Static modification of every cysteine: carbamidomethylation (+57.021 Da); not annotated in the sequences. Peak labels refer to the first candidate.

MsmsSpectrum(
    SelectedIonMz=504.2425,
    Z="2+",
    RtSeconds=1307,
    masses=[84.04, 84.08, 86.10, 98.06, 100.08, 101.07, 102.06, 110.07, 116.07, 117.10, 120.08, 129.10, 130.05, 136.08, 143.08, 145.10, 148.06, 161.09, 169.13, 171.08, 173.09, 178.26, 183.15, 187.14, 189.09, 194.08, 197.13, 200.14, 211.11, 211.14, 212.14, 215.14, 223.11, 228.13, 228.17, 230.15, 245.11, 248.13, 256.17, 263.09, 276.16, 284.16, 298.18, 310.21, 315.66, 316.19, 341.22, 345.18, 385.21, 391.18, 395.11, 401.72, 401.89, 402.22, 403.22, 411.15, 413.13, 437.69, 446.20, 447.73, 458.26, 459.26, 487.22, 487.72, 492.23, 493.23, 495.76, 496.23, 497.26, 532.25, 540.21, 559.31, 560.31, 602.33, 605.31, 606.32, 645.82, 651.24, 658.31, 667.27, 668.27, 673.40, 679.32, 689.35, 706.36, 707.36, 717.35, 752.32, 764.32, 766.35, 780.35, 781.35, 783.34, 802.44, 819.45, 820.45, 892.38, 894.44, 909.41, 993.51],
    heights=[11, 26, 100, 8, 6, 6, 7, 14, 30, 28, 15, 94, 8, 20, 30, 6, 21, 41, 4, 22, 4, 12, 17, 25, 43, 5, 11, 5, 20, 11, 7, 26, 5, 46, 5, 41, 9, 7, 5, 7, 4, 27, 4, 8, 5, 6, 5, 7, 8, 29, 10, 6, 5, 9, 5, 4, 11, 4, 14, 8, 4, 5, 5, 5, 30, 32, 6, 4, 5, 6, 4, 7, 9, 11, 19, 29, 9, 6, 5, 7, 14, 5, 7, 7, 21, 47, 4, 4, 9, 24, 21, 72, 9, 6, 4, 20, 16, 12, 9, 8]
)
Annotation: none made
Candidates: none found
Precursor neutral mass: 1006.470 Da

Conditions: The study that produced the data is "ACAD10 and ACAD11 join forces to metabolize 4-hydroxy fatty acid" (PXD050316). Sample from Homo sapiens. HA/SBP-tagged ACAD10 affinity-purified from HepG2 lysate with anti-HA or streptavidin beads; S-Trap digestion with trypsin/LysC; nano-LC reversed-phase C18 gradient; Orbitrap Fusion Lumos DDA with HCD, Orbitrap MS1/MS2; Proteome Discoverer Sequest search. Sample details: material: cell lysate affinity pull-down; extract: anti-HA pull-down. Measured on Orbitrap Fusion Lumos (HCD).